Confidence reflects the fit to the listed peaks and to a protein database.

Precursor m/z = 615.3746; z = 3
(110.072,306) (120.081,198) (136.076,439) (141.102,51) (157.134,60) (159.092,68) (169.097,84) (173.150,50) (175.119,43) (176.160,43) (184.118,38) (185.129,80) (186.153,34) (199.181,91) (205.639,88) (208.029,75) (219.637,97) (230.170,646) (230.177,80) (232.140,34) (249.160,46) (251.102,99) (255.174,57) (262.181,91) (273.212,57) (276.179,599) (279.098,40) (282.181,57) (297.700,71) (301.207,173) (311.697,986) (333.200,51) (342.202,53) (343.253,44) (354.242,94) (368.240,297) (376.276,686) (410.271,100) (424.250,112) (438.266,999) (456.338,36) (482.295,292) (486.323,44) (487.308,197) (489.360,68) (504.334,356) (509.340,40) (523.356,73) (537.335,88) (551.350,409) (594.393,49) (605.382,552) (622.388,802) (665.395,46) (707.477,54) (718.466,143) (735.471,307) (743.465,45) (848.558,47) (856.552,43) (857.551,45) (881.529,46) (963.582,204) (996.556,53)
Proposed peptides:
1) (tmt)-AHLALIDYLTQK(tmt) - 99%
PTMs: a TMT 6/10/11-plex tag on the N-terminus and a TMT 6/10/11-plex tag on K12; Chemical formula: C80[13C]8H144N18[15N]2O22; Calculated monoisotopic mass: 1843.0973 Da; Error: +2.5 ppm; Cleavages seen: 11 of 11; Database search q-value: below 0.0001; Protein match: Vam6/Vps39-like protein (VPS39, Q96JC1); Position in protein: 412-423; Taxon: Homo sapiens; Order not fixed by the main ion series: none
Interpreted peaks: {"110.072": "imm. H", "136.076": "imm. Y", "157.134": "int. LA-CO", "185.129": "int. LA", "219.637": "b2++", "230.170": "intact tag", "251.102": "int. DY-CO", "273.212": "a1", "276.179": "b3++", "279.098": "int. DY", "301.207": "b1", "311.697": "b4++", "342.202": "int. LID", "368.240": "b5++", "376.276": "y1", "410.271": "a2", "438.266": "b2", "482.295": "b7++", "486.323": "y2-H2O", "487.308": "y2-NH3", "504.334": "y2", "523.356": "a3", "551.350": "b3", "594.393": "a4", "605.382": "y3", "622.388": "b4", "707.477": "a5", "718.466": "y4", "735.471": "b5", "848.558": "b6", "881.529": "y5", "963.582": "b7", "996.556": "y6"}

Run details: The origin of the sample is Homo sapiens. Recorded for this sample: run type: fraction series; material: cells; fraction: 7. The protease used was trypsin. Acquired on Q Exactive HF with HCD.